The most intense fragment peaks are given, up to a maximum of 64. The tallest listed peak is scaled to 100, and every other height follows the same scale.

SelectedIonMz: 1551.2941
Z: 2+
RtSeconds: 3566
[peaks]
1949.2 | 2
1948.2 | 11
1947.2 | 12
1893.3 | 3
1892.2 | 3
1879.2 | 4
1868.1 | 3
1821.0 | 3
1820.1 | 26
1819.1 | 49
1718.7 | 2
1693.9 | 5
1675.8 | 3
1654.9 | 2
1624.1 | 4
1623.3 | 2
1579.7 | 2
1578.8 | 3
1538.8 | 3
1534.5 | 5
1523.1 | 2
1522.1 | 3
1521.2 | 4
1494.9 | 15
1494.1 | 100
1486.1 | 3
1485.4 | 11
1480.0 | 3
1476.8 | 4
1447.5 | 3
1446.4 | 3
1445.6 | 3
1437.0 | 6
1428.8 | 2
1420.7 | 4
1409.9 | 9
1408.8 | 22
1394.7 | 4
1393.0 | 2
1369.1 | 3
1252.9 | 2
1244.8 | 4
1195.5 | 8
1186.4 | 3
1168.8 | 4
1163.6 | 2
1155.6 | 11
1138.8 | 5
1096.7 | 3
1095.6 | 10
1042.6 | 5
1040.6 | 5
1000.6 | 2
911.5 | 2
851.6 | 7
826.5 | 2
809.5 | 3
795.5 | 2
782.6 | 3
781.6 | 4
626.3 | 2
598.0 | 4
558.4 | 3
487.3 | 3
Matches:
#1 DPNTAVDISEIKPVTLPTDEDSILEYVK, 99%
Modifications: none; Formula: C137H221N31O50; Monoisotopic mass: 3100.5704 Da; Bond coverage: 13 of 27; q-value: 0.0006; From protein: Threonine synthase (thrC, P04990); Position in protein: 320-347; Measured neutral mass: 3100.574 Da
Peak identities: 809.5 = b8-17; 826.5 = b8; 851.6 = y7; 1042.6 = b10; 1095.6 = y9; 1096.7 = y9 isotope; 1155.6 = b11; 1195.5 = y21^2; 1252.9 = y22^2; 1408.8 = y12; 1409.9 = y12 isotope; 1445.6 = y26^2; 1480.0 = b14; 1494.1 = y27^2; 1693.9 = b16; 1819.1 = y16; 1820.1 = y16 isotope; 1892.2 = b18; 1893.3 = b18 isotope; 1947.2 = y17; 1948.2 = y17 isotope

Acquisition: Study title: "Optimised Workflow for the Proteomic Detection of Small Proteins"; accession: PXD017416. This one is from Bacillus subtilis subsp. subtilis str. 168. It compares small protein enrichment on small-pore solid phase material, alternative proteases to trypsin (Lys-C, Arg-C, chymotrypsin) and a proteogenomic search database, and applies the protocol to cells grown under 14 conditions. Conditions of this sample: strain: 168 trp+; material: cells (intracellular proteins); extract: Lys-C digest; method: LTQ Orbitrap Elite, CID. Digestion protease: trypsin. The technique used to fragment the peptides was CID. Fragment masses are of low resolution, good to about 0.5 m/z.